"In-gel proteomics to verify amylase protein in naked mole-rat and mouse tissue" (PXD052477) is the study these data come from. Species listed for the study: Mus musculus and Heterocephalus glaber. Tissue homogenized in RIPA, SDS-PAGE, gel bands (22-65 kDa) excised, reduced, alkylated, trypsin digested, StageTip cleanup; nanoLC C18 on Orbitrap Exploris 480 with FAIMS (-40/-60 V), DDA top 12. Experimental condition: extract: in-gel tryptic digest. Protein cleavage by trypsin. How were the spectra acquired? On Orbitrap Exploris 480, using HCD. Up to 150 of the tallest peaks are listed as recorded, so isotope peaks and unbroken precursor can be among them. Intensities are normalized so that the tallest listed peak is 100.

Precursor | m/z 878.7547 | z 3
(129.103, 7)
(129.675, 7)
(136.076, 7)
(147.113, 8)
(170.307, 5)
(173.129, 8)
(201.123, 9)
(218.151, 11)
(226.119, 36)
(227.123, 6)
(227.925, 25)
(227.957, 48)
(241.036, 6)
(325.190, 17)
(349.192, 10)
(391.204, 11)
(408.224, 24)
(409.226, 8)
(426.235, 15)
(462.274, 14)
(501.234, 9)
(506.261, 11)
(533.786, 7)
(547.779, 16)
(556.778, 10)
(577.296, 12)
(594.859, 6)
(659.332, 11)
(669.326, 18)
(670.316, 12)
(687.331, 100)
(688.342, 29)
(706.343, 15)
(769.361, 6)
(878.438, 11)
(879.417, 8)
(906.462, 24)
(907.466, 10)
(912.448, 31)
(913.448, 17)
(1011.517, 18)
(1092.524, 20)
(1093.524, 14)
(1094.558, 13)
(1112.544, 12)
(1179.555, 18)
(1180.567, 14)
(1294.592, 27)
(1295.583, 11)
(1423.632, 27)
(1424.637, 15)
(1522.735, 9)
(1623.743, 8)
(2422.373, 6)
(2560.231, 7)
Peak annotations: 687.331 -> b6, 226.119 -> internal PQ, 912.448 -> b8, 1294.592 -> y12, 1423.632 -> y13, 906.462 -> y8, 1092.524 -> y10, 669.326 -> b6-H2O, 1011.517 -> b9, 1179.555 -> y11, 325.190 -> internal VPQ, 913.448 -> b8 isotope, 547.779 -> b10-H2O(2+), 706.343 -> y6, 1424.637 -> y13 isotope, 426.235 -> internal PQVT, 1093.524 -> y10 isotope, 462.274 -> y4, 1180.567 -> y11 isotope, 1094.558 -> b10-H2O, 1112.544 -> b10, 670.316 -> b6-NH3, 577.296 -> y5, 506.261 -> b9(2+), 218.151 -> y2, 556.778 -> b10(2+), 349.192 -> y3, 907.466 -> y8 isotope, 201.123 -> y2-NH3, 501.234 -> b4, 1623.743 -> y15, 147.113 -> y1, 129.103 -> y1-H2O, 227.123 -> internal PQ isotope
Assignment: KQEDSVPQVTVEDSGESLEDLMAK
Certainty: 0.99
Modifications: none
Theoretical neutral mass: 2633.2378 Da
Precursor error: +1.7 ppm
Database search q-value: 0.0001
Protein match: Ubiquitin-like modifier-activating enzyme 5 (Uba5, G5BKR3)
Position in protein: 377-400
Organism: Heterocephalus glaber
Neutral mass: 2633.242 Da